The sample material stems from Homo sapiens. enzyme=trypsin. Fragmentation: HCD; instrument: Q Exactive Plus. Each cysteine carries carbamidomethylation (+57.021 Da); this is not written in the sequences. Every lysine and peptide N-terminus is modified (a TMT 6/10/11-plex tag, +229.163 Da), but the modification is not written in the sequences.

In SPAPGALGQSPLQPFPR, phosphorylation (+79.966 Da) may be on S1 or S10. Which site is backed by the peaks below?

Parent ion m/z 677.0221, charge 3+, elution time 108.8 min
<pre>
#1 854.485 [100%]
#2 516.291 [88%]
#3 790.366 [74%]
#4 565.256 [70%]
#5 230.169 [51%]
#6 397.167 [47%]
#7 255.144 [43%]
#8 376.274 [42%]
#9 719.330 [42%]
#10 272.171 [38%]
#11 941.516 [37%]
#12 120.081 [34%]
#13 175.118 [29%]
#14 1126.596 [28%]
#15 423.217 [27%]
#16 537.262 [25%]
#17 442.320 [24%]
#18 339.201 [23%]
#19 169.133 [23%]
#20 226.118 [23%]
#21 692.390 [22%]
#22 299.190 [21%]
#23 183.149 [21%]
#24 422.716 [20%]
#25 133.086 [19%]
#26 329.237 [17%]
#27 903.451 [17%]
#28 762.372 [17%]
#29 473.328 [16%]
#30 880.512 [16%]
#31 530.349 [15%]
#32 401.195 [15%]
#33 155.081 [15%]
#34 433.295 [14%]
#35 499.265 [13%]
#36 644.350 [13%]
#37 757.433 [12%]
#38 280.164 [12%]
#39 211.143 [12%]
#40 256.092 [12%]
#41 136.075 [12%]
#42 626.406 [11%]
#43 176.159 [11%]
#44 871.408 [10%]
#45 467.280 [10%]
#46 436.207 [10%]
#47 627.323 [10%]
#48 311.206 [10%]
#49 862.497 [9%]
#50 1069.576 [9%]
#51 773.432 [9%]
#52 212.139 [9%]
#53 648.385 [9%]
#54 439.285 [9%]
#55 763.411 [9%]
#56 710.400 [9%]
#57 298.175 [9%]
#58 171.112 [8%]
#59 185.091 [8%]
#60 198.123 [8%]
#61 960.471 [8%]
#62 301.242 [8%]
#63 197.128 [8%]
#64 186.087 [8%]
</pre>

Supporting ion data: b1 at 397.167, b3 at 565.256 and b6 at 790.366. Fit: S1, not S10. The position is S1, as in S(+79.97)PAPGALGQSPLQPFPR.

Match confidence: very high, 99%
Assignments:
y7	854.485
y4	516.291
b6	790.366
b3	565.256
whole tag	230.169
b1	397.167
y2-NH3	255.144
b5	719.330
y2	272.171
y8	941.516
Imm-F	120.081
y1	175.118
y10	1126.596
a3	537.262
internal-PLQ	339.201
internal-QP	226.118
b6-H3PO4	692.390
internal-PL-CO	183.149
b7	903.451
a6	762.372
internal-PG	155.081
y4-NH3	499.265
y5	644.350
y6	757.433
internal-SPL-H2O	280.164
internal-PL	211.143
b3-H3PO4	467.280
y5-NH3	627.323
b8-H3PO4	862.497
y9	1069.576
internal-SPL	298.175
internal-LG	171.112
internal-SP	185.091
internal-QP-CO	198.123
b8	960.471
internal-GQ	186.087